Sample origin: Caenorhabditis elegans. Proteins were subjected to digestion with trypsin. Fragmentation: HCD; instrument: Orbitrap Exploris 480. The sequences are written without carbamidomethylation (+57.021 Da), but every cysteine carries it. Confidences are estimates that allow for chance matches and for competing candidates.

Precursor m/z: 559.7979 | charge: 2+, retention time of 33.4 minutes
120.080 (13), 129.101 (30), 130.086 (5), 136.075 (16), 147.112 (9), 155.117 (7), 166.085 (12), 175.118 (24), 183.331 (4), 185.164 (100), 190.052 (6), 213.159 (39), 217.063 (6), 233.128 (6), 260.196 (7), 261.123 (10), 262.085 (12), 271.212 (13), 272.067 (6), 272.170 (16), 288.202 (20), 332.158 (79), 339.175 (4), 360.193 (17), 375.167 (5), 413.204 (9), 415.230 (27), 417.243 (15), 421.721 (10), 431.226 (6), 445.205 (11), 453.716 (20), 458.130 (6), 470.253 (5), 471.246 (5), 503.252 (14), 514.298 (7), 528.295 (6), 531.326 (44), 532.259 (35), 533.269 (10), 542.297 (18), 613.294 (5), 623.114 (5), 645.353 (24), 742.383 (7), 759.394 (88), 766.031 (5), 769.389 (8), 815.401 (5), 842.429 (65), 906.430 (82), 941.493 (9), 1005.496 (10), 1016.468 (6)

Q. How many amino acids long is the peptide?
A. A total of 9 residues.

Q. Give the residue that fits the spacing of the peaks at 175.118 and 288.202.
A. The observed gap, 113.084, agrees with the residue mass of leucine or isoleucine (L/I), 113.084.

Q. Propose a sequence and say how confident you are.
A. LVM[Oxidation]NLDEIR (99%)

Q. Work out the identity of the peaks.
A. y1 175.118, a2 185.164, b2 213.159, internal M[Oxidation]N 262.085, y2 288.202, b3 360.193, internal M[Oxidation]NL 375.167, y3 417.243, y7-CH4SO++ 421.721, y7-NH3++ 445.205, y7++ 453.716, y8++ 503.252, y5 645.353, y6 759.394, y7-CH4SO 842.429, y7 906.430, y8 1005.496

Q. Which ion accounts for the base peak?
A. The annotation at m/z 185.164 is a2, which stands for the first 2 residues (LV), charge 1+, minus CO.